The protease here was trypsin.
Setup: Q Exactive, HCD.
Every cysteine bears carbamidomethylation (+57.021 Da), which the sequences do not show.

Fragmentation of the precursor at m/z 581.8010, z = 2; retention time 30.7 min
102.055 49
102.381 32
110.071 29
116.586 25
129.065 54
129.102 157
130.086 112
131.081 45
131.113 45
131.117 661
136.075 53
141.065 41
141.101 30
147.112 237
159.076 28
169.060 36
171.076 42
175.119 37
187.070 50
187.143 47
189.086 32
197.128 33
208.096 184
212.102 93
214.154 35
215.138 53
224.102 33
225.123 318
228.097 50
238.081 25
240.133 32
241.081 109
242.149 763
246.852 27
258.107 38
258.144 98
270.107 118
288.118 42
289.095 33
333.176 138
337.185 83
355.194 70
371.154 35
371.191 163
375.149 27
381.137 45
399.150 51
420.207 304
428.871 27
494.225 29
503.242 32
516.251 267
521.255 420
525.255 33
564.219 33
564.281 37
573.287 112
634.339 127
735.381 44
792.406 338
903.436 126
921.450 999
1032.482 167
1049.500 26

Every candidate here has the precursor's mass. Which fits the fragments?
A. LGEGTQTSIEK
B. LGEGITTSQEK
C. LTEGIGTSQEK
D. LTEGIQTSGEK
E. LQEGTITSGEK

Choose E, LQEGTITSGEK. Matching the b and y ions to the spectrum gives 3 for A, 3 for B, 4 for C, 7 for D and 12 for E.

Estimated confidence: almost certain
Peak labels:
| m/z | ion |
|---|---|
| 921.450 | y9 |
| 242.149 | b2 |
| 521.255 | y5 |
| 792.406 | y8 |
| 225.123 | b2-NH3 |
| 420.207 | y4 |
| 516.251 | y10-H2O^2+ |
| 147.112 | y1 |
| 1032.482 | y10-NH3 |
| 371.191 | b3 |
| 129.102 | y1-H2O |
| 333.176 | y3 |
| 634.339 | y6 |
| 903.436 | y9-H2O |
| 270.107 | int EGT-H2O |
| 130.086 | y1-NH3 |
| 573.287 | p-NH3^2+ |
| 258.144 | y2-H2O |
| 215.138 | int TI |
| 187.070 | int EG |
| 102.055 | imm. E |
| 187.143 | int TI-CO |
| 131.081 | int GT-CO |
| 735.381 | y7 |
| 171.076 | int TS-H2O |
| 288.118 | int EGT |
| 141.065 | int GT-H2O |
| 258.107 | int QE |
| 169.060 | int EG-H2O |
| 214.154 | a2 |
| 197.128 | int TI-H2O |
| 525.255 | y10^2+ |
| 503.242 | y5-H2O |
| 189.086 | int TS |
| 159.076 | int GT |
| 375.149 | int TSGE |
| 1049.500 | y10 |